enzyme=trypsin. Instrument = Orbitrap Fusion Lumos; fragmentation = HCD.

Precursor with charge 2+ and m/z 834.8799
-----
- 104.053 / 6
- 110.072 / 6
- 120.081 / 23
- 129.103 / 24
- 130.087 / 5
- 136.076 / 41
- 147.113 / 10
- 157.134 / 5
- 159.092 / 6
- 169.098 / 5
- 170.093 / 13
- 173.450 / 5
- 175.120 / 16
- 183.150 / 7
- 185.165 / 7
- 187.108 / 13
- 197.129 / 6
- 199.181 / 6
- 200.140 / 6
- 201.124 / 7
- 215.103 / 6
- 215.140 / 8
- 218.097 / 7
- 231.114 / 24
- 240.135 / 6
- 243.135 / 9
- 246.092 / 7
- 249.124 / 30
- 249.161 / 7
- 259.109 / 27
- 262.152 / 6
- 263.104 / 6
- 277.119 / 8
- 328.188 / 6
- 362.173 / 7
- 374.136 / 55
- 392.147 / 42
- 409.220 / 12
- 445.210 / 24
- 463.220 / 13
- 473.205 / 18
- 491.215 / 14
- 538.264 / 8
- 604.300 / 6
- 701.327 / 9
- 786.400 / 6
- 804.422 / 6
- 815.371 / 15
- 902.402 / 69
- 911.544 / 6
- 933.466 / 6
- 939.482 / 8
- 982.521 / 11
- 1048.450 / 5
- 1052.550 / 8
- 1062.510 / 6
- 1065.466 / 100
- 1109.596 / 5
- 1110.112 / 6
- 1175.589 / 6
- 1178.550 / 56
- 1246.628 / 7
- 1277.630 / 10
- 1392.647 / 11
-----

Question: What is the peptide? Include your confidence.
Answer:
- EFDVLYSNYEFSR, firm, 99%

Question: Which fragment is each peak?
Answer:
y1: 175.120
y2: 262.152
y3: 409.220
y4: 538.264
y5: 701.327
y6: 815.371
y7: 902.402
y8: 1065.466
y9: 1178.550
y10: 1277.630
y11: 1392.647
b2: 277.119
b3: 392.147
b4: 491.215
b5: 604.300
y8-NH3: 1048.450
b2-H2O: 259.109
b3-H2O: 374.136
b4-H2O: 473.205
a2: 249.124
a4: 463.220
DV-CO internal: 187.108
DV internal: 215.103
FD internal: 263.104
DVL internal: 328.188
FDV internal: 362.173
imm(F): 120.081
imm(Y): 136.076

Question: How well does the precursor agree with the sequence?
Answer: The mass error is -0.9 ppm, as the calculated m/z is 834.8807.

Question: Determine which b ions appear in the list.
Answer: b2, b3, b4 and b5.

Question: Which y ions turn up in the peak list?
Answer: y1, y2, y3, y4, y5, y6, y7, y8, y9, y10 and y11.